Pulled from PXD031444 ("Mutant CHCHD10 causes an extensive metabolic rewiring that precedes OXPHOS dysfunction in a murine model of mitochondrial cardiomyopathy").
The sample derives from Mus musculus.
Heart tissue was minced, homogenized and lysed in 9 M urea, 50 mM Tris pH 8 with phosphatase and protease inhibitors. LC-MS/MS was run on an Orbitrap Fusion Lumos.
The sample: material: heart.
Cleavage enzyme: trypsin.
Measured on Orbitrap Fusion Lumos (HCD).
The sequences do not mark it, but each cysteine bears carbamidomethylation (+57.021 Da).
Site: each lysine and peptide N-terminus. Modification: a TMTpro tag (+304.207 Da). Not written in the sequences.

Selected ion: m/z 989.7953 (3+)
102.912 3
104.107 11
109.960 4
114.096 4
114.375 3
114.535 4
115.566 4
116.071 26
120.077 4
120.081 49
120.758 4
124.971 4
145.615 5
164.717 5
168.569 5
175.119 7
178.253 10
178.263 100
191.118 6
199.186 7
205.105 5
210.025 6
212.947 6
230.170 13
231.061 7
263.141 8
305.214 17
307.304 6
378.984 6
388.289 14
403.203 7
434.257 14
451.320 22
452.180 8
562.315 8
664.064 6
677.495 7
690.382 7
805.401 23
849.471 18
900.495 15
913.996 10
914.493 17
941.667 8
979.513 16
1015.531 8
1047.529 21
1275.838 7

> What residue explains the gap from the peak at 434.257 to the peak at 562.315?
The interval measures 128.058 and matches glutamine (Q), residue mass 128.059.

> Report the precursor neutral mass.
2966.364 Da, obtained as 3 × (m/z − 1.00728).

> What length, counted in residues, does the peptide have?
Peptide length = 20 residues.

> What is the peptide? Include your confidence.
{"EQQDLEFAKEMAEDDDDSFP": "99%"}

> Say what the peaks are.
{"immonium F": 120.081, "y1": 116.071, "b4": 805.401, "b6": 1047.529, "b9^2": 849.471, "cleaved tag": 305.214, "b10^2+i": 914.493, "b11^2": 979.513, "b1": 434.257, "b10^2": 913.996, "b2": 562.315, "y2": 263.141, "b3": 690.382}

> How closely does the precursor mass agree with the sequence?
Calculation gives m/z 989.7948, hence an error of +0.5 ppm.

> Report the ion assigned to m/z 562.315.
The m/z 562.315 peak is b2, meaning the first 2 residues (EQ), charge 1+.

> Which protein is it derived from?
26S proteasome non-ATPase regulatory subunit 3 (Psmd3, P14685), residues 511 to 530.